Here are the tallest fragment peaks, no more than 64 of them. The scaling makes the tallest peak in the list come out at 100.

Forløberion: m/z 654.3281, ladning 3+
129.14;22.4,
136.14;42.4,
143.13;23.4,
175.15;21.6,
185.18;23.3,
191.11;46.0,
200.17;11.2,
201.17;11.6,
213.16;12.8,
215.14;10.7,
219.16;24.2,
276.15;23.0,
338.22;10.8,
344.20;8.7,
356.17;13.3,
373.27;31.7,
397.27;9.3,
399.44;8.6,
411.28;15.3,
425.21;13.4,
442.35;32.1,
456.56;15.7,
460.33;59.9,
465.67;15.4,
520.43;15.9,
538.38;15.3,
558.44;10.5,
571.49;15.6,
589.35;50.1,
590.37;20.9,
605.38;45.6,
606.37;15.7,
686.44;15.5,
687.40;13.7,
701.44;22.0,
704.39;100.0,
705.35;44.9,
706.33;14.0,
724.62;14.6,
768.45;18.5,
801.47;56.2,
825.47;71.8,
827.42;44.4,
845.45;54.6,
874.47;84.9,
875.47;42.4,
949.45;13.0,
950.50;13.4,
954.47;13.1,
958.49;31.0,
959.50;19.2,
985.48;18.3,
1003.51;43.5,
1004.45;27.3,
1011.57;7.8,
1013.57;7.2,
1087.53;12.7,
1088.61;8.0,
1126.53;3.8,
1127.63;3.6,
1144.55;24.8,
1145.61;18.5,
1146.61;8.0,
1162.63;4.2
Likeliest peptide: ISHSLYSGIEGLDESPTR
Posterior probability: 99%
Modified residues: none
Formula: C84H133N23O31
Error: +4.4 ppm
Organism: Mus musculus
Measured neutral mass: 1959.962 Da
Order not shown by the fragments: I1-S2, S7-G8
Assignments: 704.39 y6; 874.47 y8; 460.33 y4; 845.45 b8; 589.35 y5; 705.35 y6 M+1; 827.42 b8-H2O; 1003.51 y9; 136.14 imm. Y; 875.47 y8 M+1; 373.27 y3; 958.49 b9; 1004.45 y9 M+1; 1144.55 b11; 276.15 y2; 701.44 b6; 175.15 y1; 590.37 y5 M+1; 959.50 b9 M+1; 1145.61 b11 M+1; 985.48 y9-H2O; 538.38 b5; 425.21 b4; 213.16 b4++; 1087.53 b10; 201.17 b2; 338.22 b3; 397.27 a4; 1088.61 b10 M+1; 1126.53 b11-H2O

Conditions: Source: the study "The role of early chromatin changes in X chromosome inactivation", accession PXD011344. Sample species: Mus musculus. Conditions of this sample: strain: TX1072 female embryonic stem cell line or derived clone; material: embryonic stem cell nuclear extract; extract: anti-FLAG immunoprecipitation, on-bead digest. The digesting enzyme was trypsin. Setup: Orbitrap Fusion, HCD. The fragment scans are low resolution (about ±0.5 m/z).